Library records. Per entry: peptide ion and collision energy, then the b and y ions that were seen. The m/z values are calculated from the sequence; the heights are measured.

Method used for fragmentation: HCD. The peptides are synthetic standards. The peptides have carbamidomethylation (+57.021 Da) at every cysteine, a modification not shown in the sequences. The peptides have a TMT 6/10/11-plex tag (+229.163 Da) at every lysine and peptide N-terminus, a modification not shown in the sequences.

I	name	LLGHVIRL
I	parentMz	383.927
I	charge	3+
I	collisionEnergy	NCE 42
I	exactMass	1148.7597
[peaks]
peak 288.20 54 "y(2)+"
peak 319.21 4 "y(5)++"
peak 325.71 2 "b(4)++"
peak 343.25 100 "b(1)+"
peak 401.29 26 "y(3)+"
peak 456.34 50 "b(2)+"
peak 500.36 36 "y(4)+"
peak 513.36 70 "b(3)+"
peak 637.41 4 "y(5)+"
peak 650.42 4 "b(4)+"
peak 694.44 8 "y(6)+"
peak 807.52 2 "y(7)+"
END

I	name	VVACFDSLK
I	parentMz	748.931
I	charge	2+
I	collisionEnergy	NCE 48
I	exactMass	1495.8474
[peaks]
peak 329.24 100 "b(1)+"
peak 376.28 35 "y(1)+"
peak 428.31 45 "b(2)+"
peak 489.36 9 "y(2)+"
peak 499.34 22 "b(3)+"
peak 576.39 22 "y(3)+"
peak 659.37 9 "b(4)+"
peak 691.42 4 "y(4)+"
peak 806.44 2 "b(5)+"
peak 838.49 3 "y(5)+"
peak 921.47 9 "b(6)+"
peak 998.52 2 "y(6)+"
peak 1008.50 3 "b(7)+"
peak 1069.55 2 "y(7)+"
END

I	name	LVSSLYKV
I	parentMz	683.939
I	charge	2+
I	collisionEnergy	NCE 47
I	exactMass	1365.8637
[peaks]
peak 343.25 100 "b(1)+"
peak 442.32 38 "b(2)+"
peak 475.34 24 "y(2)+"
peak 529.35 32 "b(3)+"
peak 616.39 47 "b(4)+"
peak 638.41 21 "y(3)+"
peak 729.47 17 "b(5)+"
peak 751.49 5 "y(4)+"
peak 838.52 7 "y(5)+"
peak 892.53 8 "b(6)+"
peak 925.56 13 "y(6)+"
peak 1024.62 5 "y(7)+"
END

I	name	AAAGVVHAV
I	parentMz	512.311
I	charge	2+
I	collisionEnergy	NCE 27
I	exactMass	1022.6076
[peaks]
peak 189.12 2 "y(2)+"
peak 326.18 28 "y(3)+"
peak 418.25 100 "b(7)++"
peak 425.25 4 "y(4)+"
peak 443.28 1 "b(3)+"
peak 453.77 58 "b(8)++"
peak 500.30 3 "b(4)+"
peak 599.37 19 "b(5)+"
peak 698.44 62 "b(6)+"
peak 835.50 1 "b(7)+"
END

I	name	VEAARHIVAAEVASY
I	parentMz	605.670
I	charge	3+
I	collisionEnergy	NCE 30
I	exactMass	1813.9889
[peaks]
peak 182.08 27 "y(1)+"
peak 269.11 27 "y(2)+"
peak 329.24 1 "b(1)+"
peak 340.15 2 "y(3)+"
peak 447.26 1 "b(6)++"
peak 503.80 4 "b(7)++"
peak 553.34 7 "b(8)++"
peak 588.86 10 "b(9)++"
peak 624.37 15 "b(10)++"
peak 688.90 100 "b(11)++"
peak 738.43 46 "b(12)++"
peak 773.95 34 "b(13)++"
peak 817.46 7 "b(14)++"
END

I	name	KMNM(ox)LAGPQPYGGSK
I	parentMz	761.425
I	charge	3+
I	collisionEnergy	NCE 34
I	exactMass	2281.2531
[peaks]
peak 294.22 5 "b(1)++"
peak 359.74 5 "b(2)++"
peak 376.28 24 "y(1)+"
peak 416.76 44 "b(3)++"
peak 419.24 6 "y(6)++"
peak 463.31 13 "y(2)+"
peak 483.27 1 "y(7)++"
peak 490.28 22 "b(4)++"
peak 520.33 23 "y(3)+"
peak 546.82 15 "b(5)++"
peak 577.35 71 "y(4)+"
peak 582.34 15 "b(6)++"
peak 587.43 19 "b(1)+"
peak 610.85 14 "b(7)++"
peak 718.47 7 "b(2)+"
peak 723.40 4 "b(9)++"
peak 740.41 40 "y(5)+"
peak 832.51 20 "b(3)+"
peak 837.47 100 "y(6)+"
peak 965.53 3 "y(7)+"
peak 979.55 6 "b(4)+"
peak 1062.58 8 "y(8)+"
peak 1092.63 3 "b(5)+"
peak 1119.60 6 "y(9)+"
peak 1163.67 3 "b(6)+"
peak 1190.64 3 "y(10)+"
peak 1220.69 3 "b(7)+"
END

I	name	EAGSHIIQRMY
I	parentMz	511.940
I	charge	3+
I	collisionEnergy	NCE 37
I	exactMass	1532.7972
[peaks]
peak 182.08 7 "y(1)+"
peak 313.12 1 "y(2)+"
peak 355.69 1 "y(5)++"
peak 356.18 30 "b(5)++"
peak 359.21 7 "b(1)+"
peak 412.73 6 "b(6)++"
peak 430.25 6 "b(2)+"
peak 469.22 6 "y(3)+"
peak 480.76 3 "y(7)++"
peak 487.27 26 "b(3)+"
peak 533.30 1 "b(8)++"
peak 574.30 100 "b(4)+"
peak 588.30 2 "y(10)++"
peak 597.28 33 "y(4)+"
peak 611.35 1 "b(9)++"
peak 710.37 91 "y(5)+"
peak 711.36 49 "b(5)+"
peak 823.45 44 "y(6)+"
peak 824.45 18 "b(6)+"
peak 960.51 2 "y(7)+"
END

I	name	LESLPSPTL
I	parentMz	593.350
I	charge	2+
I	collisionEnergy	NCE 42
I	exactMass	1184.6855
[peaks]
peak 132.10 4 "y(1)+"
peak 233.15 28 "y(2)+"
peak 330.20 30 "y(3)+"
peak 343.25 21 "b(1)+"
peak 472.30 42 "b(2)+"
peak 559.33 100 "b(3)+"
peak 672.41 77 "b(4)+"
peak 769.47 7 "b(5)+"
peak 856.50 13 "b(6)+"
END

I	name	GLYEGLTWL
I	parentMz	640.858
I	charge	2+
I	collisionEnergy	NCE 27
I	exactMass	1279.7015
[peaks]
peak 132.10 4 "y(1)+"
peak 318.18 42 "y(2)+"
peak 400.28 3 "b(2)+"
peak 419.23 8 "y(3)+"
peak 563.34 5 "b(3)+"
peak 692.38 13 "b(4)+"
peak 749.40 25 "b(5)+"
peak 862.49 45 "b(6)+"
peak 963.53 100 "b(7)+"
peak 1149.61 3 "b(8)+"
END

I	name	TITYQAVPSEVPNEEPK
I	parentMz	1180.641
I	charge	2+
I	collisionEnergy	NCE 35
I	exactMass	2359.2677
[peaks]
peak 331.22 22 "b(1)+"
peak 376.28 7 "y(1)+"
peak 444.30 21 "b(2)+"
peak 473.33 100 "y(2)+"
peak 545.35 28 "b(3)+"
peak 602.37 12 "y(3)+"
peak 708.41 18 "b(4)+"
peak 731.41 6 "y(4)+"
peak 836.47 51 "b(5)+"
peak 845.46 2 "y(5)+"
peak 907.51 75 "b(6)+"
peak 942.51 60 "y(6)+"
peak 1006.58 54 "b(7)+"
peak 1041.58 7 "y(7)+"
peak 1170.62 2 "y(8)+"
peak 1190.66 1 "b(9)+"
peak 1257.65 2 "y(9)+"
peak 1319.70 6 "b(10)+"
peak 1354.71 31 "y(10)+"
peak 1418.77 4 "b(11)+"
peak 1453.77 3 "y(11)+"
peak 1524.81 3 "y(12)+"
END

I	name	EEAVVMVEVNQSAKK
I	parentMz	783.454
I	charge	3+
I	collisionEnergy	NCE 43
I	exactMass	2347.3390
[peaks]
peak 359.21 42 "b(1)+"
peak 367.27 2 "y(2)++"
peak 376.28 34 "y(1)+"
peak 402.79 2 "y(3)++"
peak 446.31 3 "y(4)++"
peak 488.26 70 "b(2)+"
peak 510.33 2 "y(5)++"
peak 559.29 100 "b(3)+"
peak 567.36 4 "y(6)++"
peak 616.89 2 "y(7)++"
peak 658.36 100 "b(4)+"
peak 681.41 2 "y(8)++"
peak 733.53 7 "y(2)+"
peak 757.43 75 "b(5)+"
peak 804.57 6 "y(3)+"
peak 888.47 32 "b(6)+"
peak 891.60 9 "y(4)+"
peak 987.54 8 "b(7)+"
peak 1019.66 2 "y(5)+"
peak 1116.58 6 "b(8)+"
peak 1133.70 5 "y(6)+"
peak 1215.65 1 "b(9)+"
peak 1232.77 1 "y(7)+"
peak 1361.82 1 "y(8)+"
END

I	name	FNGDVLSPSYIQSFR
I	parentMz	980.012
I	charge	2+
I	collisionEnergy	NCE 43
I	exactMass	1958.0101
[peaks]
peak 175.12 38 "y(1)+"
peak 322.19 11 "y(2)+"
peak 377.24 24 "b(1)+"
peak 409.22 10 "y(3)+"
peak 491.28 11 "b(2)+"
peak 537.28 6 "y(4)+"
peak 663.33 100 "b(4)+"
peak 762.40 37 "b(5)+"
peak 875.48 26 "b(6)+"
peak 962.51 21 "b(7)+"
peak 997.51 11 "y(8)+"
peak 1084.54 9 "y(9)+"
peak 1146.60 7 "b(9)+"
peak 1197.63 5 "y(10)+"
peak 1296.69 20 "y(11)+"
END

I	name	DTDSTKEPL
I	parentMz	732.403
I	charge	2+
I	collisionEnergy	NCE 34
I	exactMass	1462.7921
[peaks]
peak 132.10 1 "y(1)+"
peak 229.15 14 "y(2)+"
peak 345.20 29 "b(1)+"
peak 446.24 8 "b(2)+"
peak 553.81 26 "b(6)++"
peak 561.27 57 "b(3)+"
peak 618.33 100 "b(7)++"
peak 648.30 7 "b(4)+"
peak 666.86 13 "b(8)++"
peak 715.46 6 "y(4)+"
peak 749.35 6 "b(5)+"
peak 816.50 5 "y(5)+"
peak 903.53 23 "y(6)+"
peak 1018.56 3 "y(7)+"
peak 1106.61 1 "b(6)+"
peak 1119.61 8 "y(8)+"
peak 1235.65 7 "b(7)+"
END